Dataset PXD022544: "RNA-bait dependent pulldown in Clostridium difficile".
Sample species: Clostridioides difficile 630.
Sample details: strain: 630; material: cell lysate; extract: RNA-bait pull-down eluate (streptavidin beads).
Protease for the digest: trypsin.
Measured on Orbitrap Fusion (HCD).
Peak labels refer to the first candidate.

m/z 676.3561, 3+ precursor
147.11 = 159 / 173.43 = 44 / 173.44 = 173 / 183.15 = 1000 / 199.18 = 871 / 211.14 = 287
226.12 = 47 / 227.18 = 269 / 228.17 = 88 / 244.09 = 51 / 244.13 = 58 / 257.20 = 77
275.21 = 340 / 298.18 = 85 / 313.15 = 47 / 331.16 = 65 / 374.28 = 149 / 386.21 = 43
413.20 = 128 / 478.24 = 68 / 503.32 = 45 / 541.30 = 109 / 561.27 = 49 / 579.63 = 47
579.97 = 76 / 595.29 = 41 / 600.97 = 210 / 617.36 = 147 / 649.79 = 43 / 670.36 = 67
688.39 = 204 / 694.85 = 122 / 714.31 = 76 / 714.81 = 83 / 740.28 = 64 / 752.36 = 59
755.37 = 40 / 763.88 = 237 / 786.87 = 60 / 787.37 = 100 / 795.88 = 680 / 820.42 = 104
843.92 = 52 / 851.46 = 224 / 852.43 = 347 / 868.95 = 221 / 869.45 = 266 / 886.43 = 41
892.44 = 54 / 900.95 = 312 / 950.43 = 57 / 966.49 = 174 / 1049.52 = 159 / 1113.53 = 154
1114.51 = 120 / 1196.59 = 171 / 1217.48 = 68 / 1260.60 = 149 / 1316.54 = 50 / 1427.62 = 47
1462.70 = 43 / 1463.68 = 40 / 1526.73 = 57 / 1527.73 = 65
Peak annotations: y1 = 147.11 | int(LP-28) = 183.15 | a2 = 199.18 | int(LP) = 211.14 | b2 = 227.18 | int(VK) = 228.17 | int(NE) = 244.09 | int(DK) = 244.13 | y2-18 = 257.20 | y2 = 275.21 | int(PIS) = 298.18 | int(SDK-18) = 313.15 | int(SDK) = 331.16 | y3 = 374.28 | int(PISD) = 413.20 | y4 = 503.32 | int(PISDK) = 541.30 | y15^3 = 600.97 | y5 = 617.36 | y6 = 688.39 | y11^2 = 694.85 | y12^2 = 752.36 | y13-64^2 = 763.88 | y13-18^2 = 786.87 | y13-18^2 isotope = 787.37 | y13^2 = 795.88 | y14-64^2 = 820.42 | y7 = 851.46 | y14^2 = 852.43 | y15-64^2 = 868.95 | y15-64^2 isotope = 869.45 | y15-17^2 = 892.44 | y15^2 = 900.95 | y8 = 966.49 | y9-64 = 1049.52 | y9 = 1113.53 | y10-64 = 1196.59 | y10 = 1260.60
Sequences that fit:
#1 ILPISDKFM[Oxidation]DYANEVKK, 0.99
Chemical formula: C92H147N21O28S; Precursor error: +1.0 ppm; Species: Clostridioides difficile; Precursor neutral mass: 2026.046 Da; Order not fixed by the main ion series: none